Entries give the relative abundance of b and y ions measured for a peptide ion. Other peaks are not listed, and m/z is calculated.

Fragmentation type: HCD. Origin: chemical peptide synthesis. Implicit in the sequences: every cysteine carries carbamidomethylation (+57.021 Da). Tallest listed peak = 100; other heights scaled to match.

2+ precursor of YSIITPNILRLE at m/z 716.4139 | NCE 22
251.103 / 11 <b2>; 261.145 / 4 <y2>; 364.187 / 25 <b3>; 379.232 / 2 <y6^2>; 417.246 / 8 <y3>; 427.758 / 5 <y7^2>; 477.271 / 26 <b4>; 478.282 / 11 <y8^2>
530.330 / 9 <y4>; 534.824 / 3 <y9^2>; 578.318 / 24 <b5>; 586.345 / 5 <b10^2>; 591.366 / 18 <y10^2>; 634.882 / 2 <y11^2>; 642.887 / 5 <b11^2>; 757.457 / 2 <y6>
854.509 / 100 <y7>; 902.498 / 3 <b8>; 955.557 / 68 <y8>; 1015.582 / 2 <b9>; 1068.641 / 30 <y9>; 1171.683 / 2 <b10>; 1181.725 / 5 <y10>; 1268.757 / 2 <y11>

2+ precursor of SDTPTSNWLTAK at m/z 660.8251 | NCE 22
147.113 / 2 <y1>; 203.066 / 9 <b2>; 218.150 / 3 <y2>; 304.114 / 19 <b3>; 319.198 / 8 <y3>; 432.282 / 2 <y4>; 509.272 / 100 <y9^2>; 559.796 / 48 <y10^2>
618.361 / 2 <y5>; 732.404 / 3 <y6>; 819.436 / 7 <y7>; 920.484 / 7 <y8>; 1002.453 / 2 <b9>; 1017.536 / 49 <y9>; 1118.584 / 3 <y10>

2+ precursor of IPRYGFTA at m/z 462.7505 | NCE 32
191.103 / 25 <y2>; 211.144 / 1 <b2>; 367.245 / 4 <b3>; 406.208 / 4 <y7^2>; 530.309 / 1 <b4>; 587.330 / 11 <b5>; 714.357 / 10 <y6>; 734.398 / 43 <b6>
811.410 / 100 <y7>; 835.446 / 6 <b7>

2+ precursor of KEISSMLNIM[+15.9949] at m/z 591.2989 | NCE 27
166.053 / 100 <y1>; 258.145 / 2 <b2>; 279.137 / 41 <y2>; 371.229 / 12 <b3>; 393.180 / 12 <y3>; 452.234 / 5 <b8^2>; 458.261 / 5 <b4>; 506.264 / 6 <y4>
508.776 / 3 <b9^2>; 545.293 / 5 <b5>; 637.305 / 2 <y5>; 676.333 / 16 <b6>; 724.337 / 2 <y6>; 789.417 / 20 <b7>; 811.369 / 2 <y7>; 903.460 / 53 <b8>
1016.544 / 50 <b9>

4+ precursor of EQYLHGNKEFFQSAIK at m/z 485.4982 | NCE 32
147.113 / 100 <y1>; 209.637 / 4 <y4^2>; 258.108 / 7 <b2>; 260.197 / 45 <y2>; 273.666 / 2 <y5^2>; 331.234 / 26 <y3>; 336.161 / 1 <b5^2>; 347.200 / 3 <y6^2>
416.200 / 4 <b10^3>; 418.266 / 97 <y4>; 420.734 / 2 <y7^2>; 469.246 / 60 <y12^3>; 506.940 / 17 <y13^3>; 534.256 / 3 <b4>; 546.325 / 35 <y5>; 549.303 / 4 <y9^2>
561.295 / 25 <y14^3>; 623.796 / 2 <b10^2>; 634.835 / 27 <y11^2>; 671.315 / 5 <b5>; 693.393 / 32 <y6>; 697.330 / 6 <b11^2>; 703.365 / 39 <y12^2>; 759.907 / 3 <y13^2>
840.461 / 24 <y7>; 969.504 / 10 <y8>; 1268.663 / 2 <y11>

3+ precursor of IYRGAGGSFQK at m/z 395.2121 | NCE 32
147.113 / 53 <y1>; 211.624 / 2 <y3^2>; 217.132 / 1 <b3^2>; 255.140 / 3 <y4^2>; 275.171 / 19 <y2>; 376.190 / 6 <y8^2>; 422.240 / 15 <y3>; 433.256 / 6 <b3>
454.241 / 15 <y9^2>; 490.277 / 6 <b4>; 509.272 / 9 <y4>; 519.262 / 2 <b10^2>; 535.773 / 100 <y10^2>; 561.314 / 5 <b5>; 566.293 / 7 <y5>; 618.336 / 6 <b6>
623.315 / 13 <y6>; 675.357 / 9 <b7>; 694.352 / 1 <y7>; 751.373 / 11 <y8>; 762.389 / 12 <b8>; 909.458 / 1 <b9>

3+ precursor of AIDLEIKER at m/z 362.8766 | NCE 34
175.119 / 59 <y1>; 185.128 / 11 <b2>; 216.632 / 4 <y3^2>; 273.174 / 10 <y4^2>; 300.155 / 3 <b3>; 304.162 / 31 <y2>; 337.695 / 6 <y5^2>; 394.237 / 20 <y6^2>
432.257 / 78 <y3>; 451.751 / 15 <y7^2>; 545.341 / 100 <y4>; 674.383 / 99 <y5>; 787.467 / 13 <y6>; 902.494 / 14 <y7>